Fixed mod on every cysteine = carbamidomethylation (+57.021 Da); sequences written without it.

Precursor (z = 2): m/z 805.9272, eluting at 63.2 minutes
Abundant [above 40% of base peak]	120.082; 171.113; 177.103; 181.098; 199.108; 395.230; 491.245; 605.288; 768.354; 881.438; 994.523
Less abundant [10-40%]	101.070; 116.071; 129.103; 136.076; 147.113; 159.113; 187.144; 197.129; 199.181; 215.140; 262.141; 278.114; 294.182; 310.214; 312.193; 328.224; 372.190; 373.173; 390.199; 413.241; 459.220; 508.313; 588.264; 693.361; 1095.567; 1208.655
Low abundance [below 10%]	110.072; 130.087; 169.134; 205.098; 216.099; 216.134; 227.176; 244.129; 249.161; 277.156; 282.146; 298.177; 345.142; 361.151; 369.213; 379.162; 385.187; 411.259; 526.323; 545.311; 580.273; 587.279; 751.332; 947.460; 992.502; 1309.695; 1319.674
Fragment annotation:
- 101.070: immonium Q
- 120.082: immonium F
- 129.103: y1-H2O
- 130.087: y1-NH3
- 136.076: immonium Y
- 147.113: y1
- 171.113: PT-CO internal
- 177.103: a2
- 181.098: PT-H2O internal
- 187.144: TL-CO internal
- 197.129: TL-H2O internal
- 199.108: PT internal
- 199.181: II-CO internal
- 205.098: b2
- 215.140: TL internal
- 216.099: NT internal
- 227.176: II internal
- 244.129: y2-H2O
- 249.161: IY-CO internal
- 262.141: y2
- 277.156: IY internal
- 278.114: YN internal
- 294.182: PTL-H2O internal
- 310.214: LTI-H2O internal
- 312.193: PTL internal
- 328.224: LTI internal
- 345.142: TQD internal
- 361.151: YNT-H2O internal
- 372.190: y3-H2O
- 373.173: y3-NH3
- 379.162: YNT internal
- 385.187: b4-H2O
- 390.199: y3
- 413.241: PTLT internal
- 491.245: y4
- 526.323: PTLTI internal
- 587.279: y5-H2O
- 588.264: y5-NH3
- 605.288: y5
- 751.332: y6-NH3
- 768.354: y6
- 881.438: y7
- 994.523: y8
- 1095.567: y9
- 1208.655: y10
- 1309.695: y11
Proposed sequence: GFPTLTIIYNTQDK [99%]
Modified residues: none | Elemental formula: C74H115N17O23 | Theoretical neutral mass: 1609.8352 Da | Precursor mass error: +2.9 ppm | Share of listed intensity explained: 85% | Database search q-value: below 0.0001

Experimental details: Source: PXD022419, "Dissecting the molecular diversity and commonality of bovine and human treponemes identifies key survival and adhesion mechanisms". Cleaved with trypsin. Data were collected on Q Exactive.